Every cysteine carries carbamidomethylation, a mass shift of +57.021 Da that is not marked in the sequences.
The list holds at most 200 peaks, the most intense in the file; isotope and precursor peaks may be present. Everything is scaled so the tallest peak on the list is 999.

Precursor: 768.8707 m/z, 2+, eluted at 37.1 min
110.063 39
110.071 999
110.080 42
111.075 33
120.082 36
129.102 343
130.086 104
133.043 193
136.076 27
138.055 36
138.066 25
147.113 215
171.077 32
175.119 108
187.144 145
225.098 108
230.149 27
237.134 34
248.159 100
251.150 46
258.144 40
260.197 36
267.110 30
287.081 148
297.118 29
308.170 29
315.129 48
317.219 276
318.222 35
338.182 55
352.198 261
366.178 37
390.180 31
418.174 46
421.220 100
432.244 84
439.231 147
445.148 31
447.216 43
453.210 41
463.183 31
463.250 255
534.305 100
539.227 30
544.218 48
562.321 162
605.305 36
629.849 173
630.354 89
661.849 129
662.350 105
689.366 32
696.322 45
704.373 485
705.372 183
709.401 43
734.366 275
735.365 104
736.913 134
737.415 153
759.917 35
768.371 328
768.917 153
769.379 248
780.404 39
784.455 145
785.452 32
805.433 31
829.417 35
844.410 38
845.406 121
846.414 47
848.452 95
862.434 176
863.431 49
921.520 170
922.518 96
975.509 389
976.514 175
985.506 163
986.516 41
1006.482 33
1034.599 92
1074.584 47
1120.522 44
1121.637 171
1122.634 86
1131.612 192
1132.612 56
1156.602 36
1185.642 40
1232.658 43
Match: GSCTGVLQGDVSQTK, probability 0.99
Mods: only the fixed ones
Calculated monoisotopic mass: 1535.7250 Da
Matched intensity: 33%
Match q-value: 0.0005
Protein: Dienelactone hydrolase domain-containing protein (DPMN_183205, A0A9D4DHS5)
Residues: 30-44
Protein's organism: Dreissena polymorpha
Fragment ions:
129.102  y1-H2O
130.086  y1-NH3
133.043  C(cam) immonium
147.113  y1
230.149  y2-H2O
248.159  y2
258.144  internal-TGV
287.081  b3-H2O
418.174  internal-CTGV
445.148  b5-H2O
463.250  y4
544.218  b6-H2O
562.321  y5
734.366  y7
735.365  y7 isotope
844.410  y8-H2O
845.406  y8-NH3
846.414  y8-NH3 isotope
862.434  y8
863.431  y8 isotope
975.509  y9
976.514  y9 isotope
1074.584  y10
1131.612  y11
1132.612  y11 isotope
1232.658  y12
Probably co-isolated: TLHSIHGM[Oxidation]IVDGLK (2+), giving y2 260.197, y3 317.219, b3 352.198, y4 432.244, b4 439.231, y8 848.452

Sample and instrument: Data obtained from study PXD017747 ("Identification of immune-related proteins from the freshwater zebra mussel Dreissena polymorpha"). In terms of species, the sample is from Dreissena polymorpha. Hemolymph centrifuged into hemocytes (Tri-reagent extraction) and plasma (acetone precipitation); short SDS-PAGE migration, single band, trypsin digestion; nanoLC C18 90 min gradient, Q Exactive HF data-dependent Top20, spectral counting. Digestion enzyme: trypsin. Data acquired on Q Exactive HF.